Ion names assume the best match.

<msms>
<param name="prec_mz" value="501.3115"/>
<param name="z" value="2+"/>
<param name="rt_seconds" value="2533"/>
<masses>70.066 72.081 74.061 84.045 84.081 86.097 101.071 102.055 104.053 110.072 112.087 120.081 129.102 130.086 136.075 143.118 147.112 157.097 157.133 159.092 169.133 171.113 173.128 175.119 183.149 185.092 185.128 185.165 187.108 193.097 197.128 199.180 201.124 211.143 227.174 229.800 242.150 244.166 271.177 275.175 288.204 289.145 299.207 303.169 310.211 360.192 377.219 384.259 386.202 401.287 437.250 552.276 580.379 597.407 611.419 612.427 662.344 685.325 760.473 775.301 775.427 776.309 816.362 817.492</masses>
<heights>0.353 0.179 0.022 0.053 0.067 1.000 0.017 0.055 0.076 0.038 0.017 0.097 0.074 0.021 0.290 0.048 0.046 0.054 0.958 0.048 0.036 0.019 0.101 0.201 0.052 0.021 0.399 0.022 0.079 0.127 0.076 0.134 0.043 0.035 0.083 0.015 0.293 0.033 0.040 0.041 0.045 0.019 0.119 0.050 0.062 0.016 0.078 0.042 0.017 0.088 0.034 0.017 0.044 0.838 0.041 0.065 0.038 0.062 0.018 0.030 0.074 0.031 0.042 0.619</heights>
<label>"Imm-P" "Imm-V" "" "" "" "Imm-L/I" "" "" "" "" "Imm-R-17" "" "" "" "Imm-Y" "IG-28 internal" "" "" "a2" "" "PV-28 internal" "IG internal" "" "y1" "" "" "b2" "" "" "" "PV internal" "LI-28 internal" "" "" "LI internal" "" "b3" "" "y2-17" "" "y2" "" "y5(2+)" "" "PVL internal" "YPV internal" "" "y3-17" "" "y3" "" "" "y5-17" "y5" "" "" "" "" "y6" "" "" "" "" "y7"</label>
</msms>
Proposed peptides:
- AIGYPVLIR (0.99)
PTMs: none; Elemental formula: C48H80N12O11; Calculated mass: 1000.6070 Da; Bonds covered: 6 of 8; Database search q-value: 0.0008; Observed mass: 1000.608 Da

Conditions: Sample source (organism): Toxoplasma gondii GT1. For digestion, trypsin was used. Mass spectrometer: Q Exactive Plus.